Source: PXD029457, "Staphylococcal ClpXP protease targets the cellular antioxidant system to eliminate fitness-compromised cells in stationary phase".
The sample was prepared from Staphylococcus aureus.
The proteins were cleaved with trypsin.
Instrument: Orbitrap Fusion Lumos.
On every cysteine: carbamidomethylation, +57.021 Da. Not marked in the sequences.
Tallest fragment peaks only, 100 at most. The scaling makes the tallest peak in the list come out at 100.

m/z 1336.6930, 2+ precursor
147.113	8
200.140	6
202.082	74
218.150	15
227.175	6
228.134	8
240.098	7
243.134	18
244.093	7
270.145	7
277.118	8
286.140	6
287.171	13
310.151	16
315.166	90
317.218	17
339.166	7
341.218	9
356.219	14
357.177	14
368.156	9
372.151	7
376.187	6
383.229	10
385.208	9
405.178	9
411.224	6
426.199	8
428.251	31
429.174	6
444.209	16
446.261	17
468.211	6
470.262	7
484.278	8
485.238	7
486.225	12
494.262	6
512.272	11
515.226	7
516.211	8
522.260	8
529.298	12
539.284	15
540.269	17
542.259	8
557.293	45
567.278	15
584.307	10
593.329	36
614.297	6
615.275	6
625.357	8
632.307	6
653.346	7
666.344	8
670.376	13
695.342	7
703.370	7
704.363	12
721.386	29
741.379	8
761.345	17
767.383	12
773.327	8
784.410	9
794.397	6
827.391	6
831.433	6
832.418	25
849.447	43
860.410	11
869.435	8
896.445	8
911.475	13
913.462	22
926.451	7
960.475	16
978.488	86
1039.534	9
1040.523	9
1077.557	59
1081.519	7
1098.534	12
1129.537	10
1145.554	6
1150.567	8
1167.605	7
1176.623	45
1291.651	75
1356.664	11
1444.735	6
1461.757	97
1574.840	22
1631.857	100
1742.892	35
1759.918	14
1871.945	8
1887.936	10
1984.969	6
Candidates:
1) SNILELNEQGIK[+42.0106]DVVEQQFEVAK	fairly confident, 90%
Formula: C117H190N30O41 | Theoretical neutral mass: 2671.3705 Da | Bonds covered: 20 of 22 | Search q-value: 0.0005 | Protein: Fructose-bisphosphate aldolase class 1 (fda, P67472) | Species: Staphylococcus aureus
Labelled peaks: 1631.857 = y14, 1461.757 = y12, 315.166 = b3, 978.488 = y8, 1291.651 = y11, 202.082 = b2, 1077.557 = y9, 1176.623 = y10, 557.293 = b5, 849.447 = y7, 593.329 = y5, 1742.892 = y15-NH3, 428.251 = b4, 721.386 = y6, 832.418 = y7-NH3, 1574.840 = y13, 913.462 = b8, 243.134 = int LE, 446.261 = y4, 317.218 = y3, 540.269 = b5-NH3, 960.475 = y8-H2O, 218.150 = y2, 539.284 = b5-H2O, 357.177 = int ELN, 356.219 = int ILE, 1759.918 = y15, 670.376 = b6, 287.171 = a3, 1098.534 = b10, 704.363 = y6-NH3, 529.298 = a5, 1040.523 = b18 2+, 341.218 = int NIL, 385.208 = int K[+42.0106]DV, 405.178 = int QFE, 484.278 = int K[+42.0106]DVV, 228.134 = int NI, 1871.945 = y16-NH3, 277.118 = int FE, 147.113 = y1, 653.346 = b6-NH3, 703.370 = y6-H2O, 339.166 = int ELN-H2O, 1081.519 = b10-NH3, 372.151 = int NEQ, 485.238 = int LNEQ, 470.262 = int NILE, 244.093 = int NE, 1444.735 = y12-NH3, 200.140 = y2-H2O, 411.224 = b4-NH3, 376.187 = int FEV, 227.175 = int IL, 831.433 = y7-H2O, 429.174 = int NEQG, 286.140 = int K[+42.0106]D